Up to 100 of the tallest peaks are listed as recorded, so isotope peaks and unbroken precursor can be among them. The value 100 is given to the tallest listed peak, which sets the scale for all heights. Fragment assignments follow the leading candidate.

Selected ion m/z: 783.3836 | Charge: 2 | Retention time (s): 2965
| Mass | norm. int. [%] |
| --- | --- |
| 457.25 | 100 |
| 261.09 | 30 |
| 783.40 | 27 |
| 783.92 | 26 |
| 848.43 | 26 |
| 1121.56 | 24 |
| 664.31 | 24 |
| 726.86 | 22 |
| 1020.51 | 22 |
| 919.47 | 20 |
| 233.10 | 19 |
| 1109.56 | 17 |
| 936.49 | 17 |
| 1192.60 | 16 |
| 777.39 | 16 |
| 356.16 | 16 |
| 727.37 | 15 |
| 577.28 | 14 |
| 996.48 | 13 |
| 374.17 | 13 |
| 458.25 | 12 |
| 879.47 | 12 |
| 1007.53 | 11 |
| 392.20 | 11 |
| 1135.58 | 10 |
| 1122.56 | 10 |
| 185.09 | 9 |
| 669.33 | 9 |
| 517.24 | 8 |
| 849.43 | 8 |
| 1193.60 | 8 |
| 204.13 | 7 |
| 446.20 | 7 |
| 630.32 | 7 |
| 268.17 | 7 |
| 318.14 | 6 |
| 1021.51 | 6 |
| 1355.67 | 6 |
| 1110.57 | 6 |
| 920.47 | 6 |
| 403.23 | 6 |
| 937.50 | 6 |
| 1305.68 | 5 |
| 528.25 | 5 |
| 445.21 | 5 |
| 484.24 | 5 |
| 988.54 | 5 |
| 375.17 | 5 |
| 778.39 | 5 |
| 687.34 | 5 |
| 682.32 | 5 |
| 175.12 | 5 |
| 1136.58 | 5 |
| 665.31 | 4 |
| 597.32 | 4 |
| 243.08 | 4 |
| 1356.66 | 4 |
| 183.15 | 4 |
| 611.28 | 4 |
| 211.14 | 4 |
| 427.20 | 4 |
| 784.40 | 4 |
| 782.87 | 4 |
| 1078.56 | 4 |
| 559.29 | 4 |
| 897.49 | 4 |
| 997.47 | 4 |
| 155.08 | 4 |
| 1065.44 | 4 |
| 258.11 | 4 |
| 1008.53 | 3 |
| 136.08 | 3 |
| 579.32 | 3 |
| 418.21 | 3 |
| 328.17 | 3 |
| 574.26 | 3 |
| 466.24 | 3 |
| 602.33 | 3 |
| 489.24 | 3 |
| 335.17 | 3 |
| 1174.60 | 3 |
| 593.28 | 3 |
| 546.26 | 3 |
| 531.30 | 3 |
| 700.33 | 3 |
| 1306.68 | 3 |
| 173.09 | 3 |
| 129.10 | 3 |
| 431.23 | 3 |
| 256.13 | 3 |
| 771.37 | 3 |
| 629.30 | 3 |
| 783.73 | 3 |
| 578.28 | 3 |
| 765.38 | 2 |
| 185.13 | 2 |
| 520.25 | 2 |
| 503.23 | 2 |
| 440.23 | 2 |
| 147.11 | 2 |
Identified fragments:
147.11: y1 +K
204.13: y2 +G
335.17: y3 +M
392.20: y4 +G
520.25: y5 +Q
577.28: y6 +G
664.31: y7 +S
777.39: y8 +L
848.43: y9 +A
919.47: y10 +A
1020.51: y11 +T
1121.56: y12 +T
1192.60: y13 +A
1305.68: y14 +L
261.09: b2 +EM
374.17: b3 +L
445.21: b4 +A
546.26: b5 +T
129.10: y1-H2O
318.14: y3-NH3
375.17: y4-NH3
503.23: y5-NH3
243.08: b2-H2O
356.16: b3-H2O
427.20: b4-H2O
528.25: b5-H2O
629.30: b6-H2O
700.33: b7-H2O
771.37: b8-H2O
233.10: a2
155.08: int(AT-H2O)
173.09: int(AT)
185.13: int(LA)
578.28: y6 13C
665.31: y7 13C
778.39: y8 13C
849.43: y9 13C
920.47: y10 13C
1021.51: y11 13C
1122.56: y12 13C
1193.60: y13 13C
1306.68: y14 13C
Ranked matches:
#1 EMLATTAALSGQGMGK | 0.99
Modifications: none
Monoisotopic mass: 1564.7589 Da
Precursor error: -4.0 ppm
Matched intensity: 44%
Backbone bonds with an ion: 14 of 15
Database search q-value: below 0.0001
Observed mass: 1564.753 Da
Probable second peptide in the scan: IPGYGAAGPLPDPGQR [z=2] - y1 175.12, b2 211.14, b3 268.17, b4 431.23, y4 457.25, b6 559.29, b7 630.32, y6 669.33, b8 687.34, b9 784.40, y8 879.47, b10 897.49, y9 936.49, y10 1007.53, y11 1078.56, b12 1109.56, y12 1135.58, y14 1355.67

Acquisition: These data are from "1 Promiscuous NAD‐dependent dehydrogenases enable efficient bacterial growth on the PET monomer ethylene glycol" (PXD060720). The sample was sourced from Paracoccus denitrificans SD1. Sample details: material: cells. Digest: trypsin. Setup: Orbitrap Exploris 480, HCD.